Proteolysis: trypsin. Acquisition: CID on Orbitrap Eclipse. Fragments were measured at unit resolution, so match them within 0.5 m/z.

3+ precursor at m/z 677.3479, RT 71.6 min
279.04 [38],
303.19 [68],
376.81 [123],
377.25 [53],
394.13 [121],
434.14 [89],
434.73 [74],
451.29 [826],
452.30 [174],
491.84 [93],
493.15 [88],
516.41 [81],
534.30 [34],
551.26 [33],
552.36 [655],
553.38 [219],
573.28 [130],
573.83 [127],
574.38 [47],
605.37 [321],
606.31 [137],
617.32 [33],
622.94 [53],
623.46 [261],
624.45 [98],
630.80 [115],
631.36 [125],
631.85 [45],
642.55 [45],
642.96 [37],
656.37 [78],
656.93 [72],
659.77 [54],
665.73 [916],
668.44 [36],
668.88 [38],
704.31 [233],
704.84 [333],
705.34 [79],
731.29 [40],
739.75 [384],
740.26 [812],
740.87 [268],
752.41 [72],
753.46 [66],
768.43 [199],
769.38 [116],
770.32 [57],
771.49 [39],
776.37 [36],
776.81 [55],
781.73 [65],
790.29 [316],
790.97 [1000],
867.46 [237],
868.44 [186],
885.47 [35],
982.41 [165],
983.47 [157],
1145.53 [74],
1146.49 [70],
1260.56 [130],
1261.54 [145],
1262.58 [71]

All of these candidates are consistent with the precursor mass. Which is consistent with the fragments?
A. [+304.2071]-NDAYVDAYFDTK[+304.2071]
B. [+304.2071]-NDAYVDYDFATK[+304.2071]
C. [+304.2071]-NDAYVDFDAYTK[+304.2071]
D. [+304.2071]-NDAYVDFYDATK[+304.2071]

B, i.e. [+304.2071]-NDAYVDYDFATK[+304.2071].

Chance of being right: 99%
Annotated peaks: 451.29 [y_1] | 452.30 [y_1 M+1] | 491.84 [b_6^2] | 534.30 [b_2] | 552.36 [y_2] | 553.38 [y_2 M+1] | 573.28 [b_7^2 or y_7-H2O^2] | 605.37 [b_3] | 606.31 [b_3 M+1] | 623.46 [y_3] | 624.45 [y_3 M+1] | 630.80 [b_8^2] | 704.31 [b_9^2] | 740.26 [b_10^2] | 752.41 [y_4-H2O] | 768.43 [b_4] | 769.38 [b_4 M+1] | 790.29 [b_11^2] | 867.46 [b_5] | 885.47 [y_5] | 982.41 [b_6] | 1145.53 [b_7] | 1260.56 [b_8]